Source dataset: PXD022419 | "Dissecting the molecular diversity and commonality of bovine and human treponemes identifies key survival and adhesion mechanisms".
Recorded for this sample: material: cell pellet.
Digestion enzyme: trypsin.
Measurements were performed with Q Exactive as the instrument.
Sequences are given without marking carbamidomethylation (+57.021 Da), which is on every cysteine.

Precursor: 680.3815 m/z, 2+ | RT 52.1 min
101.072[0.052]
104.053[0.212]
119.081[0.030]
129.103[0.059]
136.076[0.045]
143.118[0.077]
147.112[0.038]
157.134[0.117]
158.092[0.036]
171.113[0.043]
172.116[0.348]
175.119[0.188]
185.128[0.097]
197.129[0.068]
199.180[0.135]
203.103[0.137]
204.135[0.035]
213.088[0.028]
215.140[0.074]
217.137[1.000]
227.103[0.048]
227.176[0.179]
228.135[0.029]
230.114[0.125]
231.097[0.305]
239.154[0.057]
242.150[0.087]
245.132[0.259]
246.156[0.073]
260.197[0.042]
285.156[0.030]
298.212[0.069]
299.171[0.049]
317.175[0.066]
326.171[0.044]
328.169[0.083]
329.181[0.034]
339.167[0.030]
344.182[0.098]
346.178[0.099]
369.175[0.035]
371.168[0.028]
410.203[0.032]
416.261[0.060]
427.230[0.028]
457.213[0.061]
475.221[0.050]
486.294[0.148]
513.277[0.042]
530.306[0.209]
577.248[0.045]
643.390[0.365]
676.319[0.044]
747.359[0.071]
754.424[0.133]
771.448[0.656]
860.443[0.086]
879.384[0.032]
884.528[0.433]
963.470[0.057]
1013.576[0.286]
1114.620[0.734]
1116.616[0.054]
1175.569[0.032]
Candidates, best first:
1. MITEIQLNAVAR at M+1 [90%]
Modified residues: none
Monoisotopic mass: 1357.7388 Da
Cleavages seen: 9 of 11
Precursor neutral mass: 1358.748 Da (M+1 peak)
Order not shown by the fragments: M1-I2, A9-V10
Fragment assignments: 101.072 -> immonium Q, 104.053 -> immonium M, 143.118 -> int(AV-CO), 158.092 -> y1-NH3, 171.113 -> int(AV), 175.119 -> y1, 197.129 -> int(IT-H2O), 203.103 -> int(TE-CO), 213.088 -> int(TE-H2O), 215.140 -> int(IT), 217.137 -> a2, 228.135 -> int(LN), 231.097 -> int(TE), 242.150 -> int(IQ), 245.132 -> b2, 246.156 -> y2, 285.156 -> int(NAV), 299.171 -> int(LNA), 326.171 -> int(ITE-H2O), 328.169 -> b3-H2O, 344.182 -> int(ITE), 346.178 -> b3, 416.261 -> y4, 427.230 -> int(QLNA), 457.213 -> b4-H2O, 475.221 -> b4, 513.277 -> y5-NH3, 530.306 -> y5, 643.390 -> y6, 754.424 -> y7-NH3, 771.448 -> y7, 884.528 -> y8, 1013.576 -> y9, 1114.620 -> y10